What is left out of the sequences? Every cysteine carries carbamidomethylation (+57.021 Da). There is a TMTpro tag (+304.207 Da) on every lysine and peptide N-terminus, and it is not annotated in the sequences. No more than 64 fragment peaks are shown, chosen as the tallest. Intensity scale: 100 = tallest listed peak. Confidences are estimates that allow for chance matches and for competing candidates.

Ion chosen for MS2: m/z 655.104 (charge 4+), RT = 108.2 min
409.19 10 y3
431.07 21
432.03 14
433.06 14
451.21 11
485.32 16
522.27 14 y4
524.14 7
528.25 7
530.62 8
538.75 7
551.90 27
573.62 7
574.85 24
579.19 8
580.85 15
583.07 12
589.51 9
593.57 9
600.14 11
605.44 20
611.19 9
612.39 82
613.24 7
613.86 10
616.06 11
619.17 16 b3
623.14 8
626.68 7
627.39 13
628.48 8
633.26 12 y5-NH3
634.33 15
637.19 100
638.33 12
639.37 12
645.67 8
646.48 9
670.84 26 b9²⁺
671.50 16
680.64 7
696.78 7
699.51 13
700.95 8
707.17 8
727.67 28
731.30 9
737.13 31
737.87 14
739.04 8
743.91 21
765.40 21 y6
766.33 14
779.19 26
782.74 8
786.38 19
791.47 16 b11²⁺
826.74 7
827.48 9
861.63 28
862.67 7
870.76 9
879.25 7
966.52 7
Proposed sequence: QSVHIVENEIQASIDQIFSR - confident, 99%
Calculated monoisotopic mass: 2616.3832 Da
Matched intensity: 12%
Bond coverage: 6 of 19
Source protein: Golgi SNAP receptor complex member 2 (GOSR2, O14653)
Position in protein: 28-47
Neutral mass: 2616.387 Da
Residues whose order the peaks leave open: Q1-V3, H4-E9, I10-Q11, A12-I14, D15-Q16, F18-R20

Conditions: The sample was obtained from Homo sapiens. Sample conditions: material: retina (macular punch inferior to fovea); mixed in multiplex: post-mortem interval 12 h and 18 h, 7 donors; fraction: high pH fraction 28% acetonitrile. Proteins were digested with trypsin. The measurements used Orbitrap Eclipse as the mass spectrometer and CID for fragmentation. The fragment scans are low resolution (about ±0.5 m/z).